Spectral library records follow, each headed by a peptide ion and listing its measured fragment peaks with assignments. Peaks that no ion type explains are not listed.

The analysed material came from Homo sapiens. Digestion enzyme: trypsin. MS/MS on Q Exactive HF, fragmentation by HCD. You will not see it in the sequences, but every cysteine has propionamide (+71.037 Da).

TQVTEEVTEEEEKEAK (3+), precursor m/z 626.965
130.086	66	y1-NH3
147.113	111	y1
201.123	195	y2-NH3
212.103	108	b2-H2O
213.086	124	b2-NH3
218.150	179	y2
230.113	999	b2
312.157	188	b3-NH3
329.180	195	b3
360.139	306	internal TEE
459.209	225	internal VTEE
475.288	126	y4
546.755	62	y9^2
604.333	114	y5
651.806	56	y11-H2O^2
660.810	163	y11^2
688.311	53	b6
716.326	65	y12-H2O^2
725.331	150	y12^2
733.372	171	y6
766.851	59	b13^2
775.853	323	y13^2
825.391	162	y14^2
862.421	241	y7
991.452	336	y8
1092.507	691	y9
1191.572	276	y10
1320.624	174	y11
1449.680	120	y12
Probability correct: 99%

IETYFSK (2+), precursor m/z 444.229
84.045	14	E-H2O immonium
84.081	32	K-NH3 immonium
86.097	999	L/I immonium
102.055	33	E immonium
120.081	60	F immonium
129.102	52	y1-H2O
130.086	22	y1-NH3
136.075	66	Y immonium
147.113	55	y1
207.113	17	internal FS-CO
215.139	195	a2
216.134	28	y2-H2O
234.144	115	y2
235.107	16	internal FS
237.123	43	internal TY-CO
243.133	75	b2
265.118	60	internal TY
376.149	22	internal ETY-H2O
381.212	89	y3
394.162	10	internal ETY
412.184	11	internal TYF
544.275	18	y4
645.322	41	y5
774.366	14	y6
Probability correct: 99%